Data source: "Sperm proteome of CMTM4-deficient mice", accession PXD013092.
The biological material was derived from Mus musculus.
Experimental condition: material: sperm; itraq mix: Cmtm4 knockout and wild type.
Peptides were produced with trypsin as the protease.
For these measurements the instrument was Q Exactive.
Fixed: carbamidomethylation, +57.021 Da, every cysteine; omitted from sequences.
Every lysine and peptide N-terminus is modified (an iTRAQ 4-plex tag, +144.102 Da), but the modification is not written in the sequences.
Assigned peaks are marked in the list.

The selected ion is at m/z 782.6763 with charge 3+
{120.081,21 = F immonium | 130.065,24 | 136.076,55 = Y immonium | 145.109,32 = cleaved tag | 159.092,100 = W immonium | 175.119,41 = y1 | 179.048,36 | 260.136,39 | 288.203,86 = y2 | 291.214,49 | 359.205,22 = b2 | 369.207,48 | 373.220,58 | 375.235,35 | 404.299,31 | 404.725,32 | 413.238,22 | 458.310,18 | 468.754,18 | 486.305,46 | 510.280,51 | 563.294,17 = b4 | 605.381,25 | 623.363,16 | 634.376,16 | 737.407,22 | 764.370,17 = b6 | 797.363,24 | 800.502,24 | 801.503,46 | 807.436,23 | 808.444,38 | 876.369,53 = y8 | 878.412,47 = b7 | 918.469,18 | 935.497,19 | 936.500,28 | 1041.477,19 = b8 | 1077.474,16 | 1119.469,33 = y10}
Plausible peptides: {"VN[+0.9840]GFSNNYWGWGGEDDDLR": "98%"}
Modifications: deamidation on N2
Chemical formula: C101[13C]3H140N27[15N]O35
Calculated monoisotopic mass: 2345.0107 Da
Explained intensity: 40%
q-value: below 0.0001
Source protein: Beta-1,4-galactosyltransferase 4 (B4galt4, Q9JJ04)
Protein positions: 246-264
Taxon: Mus musculus
Measured neutral mass: 2345.007 Da